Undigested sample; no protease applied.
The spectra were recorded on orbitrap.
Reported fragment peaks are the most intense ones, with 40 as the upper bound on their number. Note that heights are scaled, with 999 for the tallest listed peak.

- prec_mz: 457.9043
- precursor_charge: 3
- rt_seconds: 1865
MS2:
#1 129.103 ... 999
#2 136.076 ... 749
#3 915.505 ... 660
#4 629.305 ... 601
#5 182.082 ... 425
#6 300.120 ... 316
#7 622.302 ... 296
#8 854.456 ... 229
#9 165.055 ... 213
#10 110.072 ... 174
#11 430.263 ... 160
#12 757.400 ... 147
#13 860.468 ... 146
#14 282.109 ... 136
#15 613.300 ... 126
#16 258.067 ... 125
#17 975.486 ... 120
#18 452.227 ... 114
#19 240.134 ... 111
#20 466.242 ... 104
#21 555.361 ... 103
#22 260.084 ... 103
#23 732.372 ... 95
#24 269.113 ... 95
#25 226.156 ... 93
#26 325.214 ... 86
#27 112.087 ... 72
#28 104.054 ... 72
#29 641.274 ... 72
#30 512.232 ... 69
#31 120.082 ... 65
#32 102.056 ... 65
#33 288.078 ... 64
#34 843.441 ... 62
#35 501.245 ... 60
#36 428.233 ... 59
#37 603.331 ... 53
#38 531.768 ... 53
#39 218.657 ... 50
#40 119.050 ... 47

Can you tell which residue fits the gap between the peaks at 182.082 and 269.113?
The gap equals 87.031 and corresponds to serine (S), which has a residue mass of 87.032.

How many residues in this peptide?
Length: 11 residues.

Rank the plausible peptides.
  KTRTLMEKDSY: 99%

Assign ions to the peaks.
136.076,imm. Y
182.082,y1
622.302,y10 2+
860.468,b7
613.300,y10-H2O 2+
452.227,prec-NH3 3+
269.113,y2
112.087,imm. R-NH3
104.054,imm. M
641.274,y5
512.232,y4
102.056,imm. E
843.441,b7-NH3